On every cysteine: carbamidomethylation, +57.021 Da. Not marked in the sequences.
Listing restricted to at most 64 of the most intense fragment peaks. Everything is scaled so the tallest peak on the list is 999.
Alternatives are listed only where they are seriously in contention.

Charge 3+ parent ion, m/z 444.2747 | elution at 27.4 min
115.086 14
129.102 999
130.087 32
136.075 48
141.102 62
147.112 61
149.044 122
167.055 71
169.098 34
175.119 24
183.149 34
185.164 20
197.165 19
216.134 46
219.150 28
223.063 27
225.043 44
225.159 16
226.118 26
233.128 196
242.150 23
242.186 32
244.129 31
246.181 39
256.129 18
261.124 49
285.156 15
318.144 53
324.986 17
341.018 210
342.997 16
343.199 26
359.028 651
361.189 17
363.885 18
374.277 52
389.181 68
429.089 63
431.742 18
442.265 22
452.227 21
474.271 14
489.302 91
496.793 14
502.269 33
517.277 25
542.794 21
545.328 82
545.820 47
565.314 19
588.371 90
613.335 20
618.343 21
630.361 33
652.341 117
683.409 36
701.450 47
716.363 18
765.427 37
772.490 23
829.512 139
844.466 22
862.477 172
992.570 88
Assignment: LKPYGALVDKVK
ID confidence: 99%
Alternatives: none
PTMs: none | Chemical formula: C63H107N15O16 | Monoisotopic mass: 1329.8020 Da | Mass error: +0.2 ppm | Explained intensity: 40% | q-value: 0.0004 | Protein: Collagen alpha-1(VI) chain (COL6A1, P12109) | Protein positions: 52-63 | Residues the ladder does not order: L1-K2
Fragment assignments: y1-H2O at 129.102, y1-NH3 at 130.087, imm. Y at 136.075, y1 at 147.112, b2-NH3 at 225.159, b2 at 242.186, y2 at 246.181, y3 at 374.277, y4 at 489.302, y9++ at 496.793, y5 at 588.371, b6-NH3 at 613.335, b6 at 630.361, y6 at 701.450, y7 at 772.490, y8 at 829.512, y9 at 992.570

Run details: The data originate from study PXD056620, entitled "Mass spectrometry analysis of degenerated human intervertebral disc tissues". The sample under study is from Homo sapiens. Recorded for this sample: material: intervertebral disc; clinical group: degenerative disc disease. The peptides come from proteins digested with trypsin. Spectra were acquired by HCD fragmentation; the instrument was Q Exactive HF.